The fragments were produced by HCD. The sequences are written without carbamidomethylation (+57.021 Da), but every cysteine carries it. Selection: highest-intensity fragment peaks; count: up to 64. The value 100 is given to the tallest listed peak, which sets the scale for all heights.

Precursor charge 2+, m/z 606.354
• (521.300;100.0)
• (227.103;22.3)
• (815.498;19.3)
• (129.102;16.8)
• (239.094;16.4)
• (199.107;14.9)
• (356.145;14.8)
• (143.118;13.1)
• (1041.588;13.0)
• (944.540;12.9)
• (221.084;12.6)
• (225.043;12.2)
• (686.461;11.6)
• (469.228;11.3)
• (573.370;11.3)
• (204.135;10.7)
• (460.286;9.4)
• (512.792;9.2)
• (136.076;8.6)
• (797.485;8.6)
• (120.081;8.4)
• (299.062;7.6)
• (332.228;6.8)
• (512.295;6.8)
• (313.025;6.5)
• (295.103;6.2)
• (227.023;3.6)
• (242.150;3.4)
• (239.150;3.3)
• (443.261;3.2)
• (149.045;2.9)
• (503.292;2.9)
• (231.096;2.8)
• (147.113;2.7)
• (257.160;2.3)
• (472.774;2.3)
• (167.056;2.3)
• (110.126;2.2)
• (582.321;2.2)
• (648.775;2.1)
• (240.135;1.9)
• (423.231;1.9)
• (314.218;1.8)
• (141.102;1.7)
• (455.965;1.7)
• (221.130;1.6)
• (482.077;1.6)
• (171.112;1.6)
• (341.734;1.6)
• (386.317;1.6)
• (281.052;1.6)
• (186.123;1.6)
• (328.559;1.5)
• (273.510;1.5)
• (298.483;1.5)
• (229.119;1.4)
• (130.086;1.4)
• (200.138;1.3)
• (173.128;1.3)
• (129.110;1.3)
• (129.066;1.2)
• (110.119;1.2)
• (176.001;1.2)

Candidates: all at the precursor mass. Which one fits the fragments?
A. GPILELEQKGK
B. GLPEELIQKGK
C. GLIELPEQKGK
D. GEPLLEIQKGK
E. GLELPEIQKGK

Answer: B (GLPEELIQKGK). b and y ions matched in the spectrum: 6 for A, 12 for B, 7 for C, 6 for D and 8 for E.

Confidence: 99%
Explained peaks:
- y(1)-H2O, 129.102
- y(1)-NH3, 130.086
- a(2), 143.118
- y(1), 147.113
- b(2), 171.112
- y(2)-H2O, 186.123
- int. PE-CO, 199.107
- y(2), 204.135
- int. PE, 227.103
- int. IQ, 242.150
- int. QK, 257.160
- y(3)-H2O, 314.218
- y(3), 332.228
- int. PEE, 356.145
- y(4)-NH3, 443.261
- y(4), 460.286
- int. LPEE, 469.228
- y(8) 2+, 472.774
- y(9)-H2O 2+, 512.295
- y(9)-NH3 2+, 512.792
- y(9) 2+, 521.300
- y(5), 573.370
- y(6), 686.461
- y(7)-H2O, 797.485
- y(7), 815.498
- y(8), 944.540
- y(9), 1041.588